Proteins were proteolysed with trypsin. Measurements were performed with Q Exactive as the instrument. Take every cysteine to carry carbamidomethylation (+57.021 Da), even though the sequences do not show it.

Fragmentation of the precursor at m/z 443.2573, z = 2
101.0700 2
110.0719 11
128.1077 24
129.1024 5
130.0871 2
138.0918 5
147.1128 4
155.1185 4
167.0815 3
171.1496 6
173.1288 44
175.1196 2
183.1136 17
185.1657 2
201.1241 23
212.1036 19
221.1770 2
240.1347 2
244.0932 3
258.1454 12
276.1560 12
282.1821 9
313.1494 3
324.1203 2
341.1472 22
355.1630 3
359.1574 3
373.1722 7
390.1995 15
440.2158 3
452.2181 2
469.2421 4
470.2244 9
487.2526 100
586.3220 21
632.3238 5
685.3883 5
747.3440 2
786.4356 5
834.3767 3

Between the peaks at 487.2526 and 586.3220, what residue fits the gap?
The separation is 99.0694, consistent with valine (V) at residue mass 99.0684.

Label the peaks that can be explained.
147.1128 (y1), 276.1560 (y2), 390.1995 (y3), 487.2526 (y4), 586.3220 (y5), 685.3883 (y6), 786.4356 (y7), 201.1241 (b2), 129.1024 (y1-H2O), 130.0871 (y1-NH3), 258.1454 (y2-H2O), 373.1722 (y3-NH3), 469.2421 (y4-H2O), 470.2244 (y4-NH3), 183.1136 (b2-H2O), 282.1821 (b3-H2O), 173.1288 (a2), 212.1036 (int. PN), 244.0932 (int. NE), 341.1472 (int. PNE), 440.2158 (int. VPNE)

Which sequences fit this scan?
VTVVPNEK 99%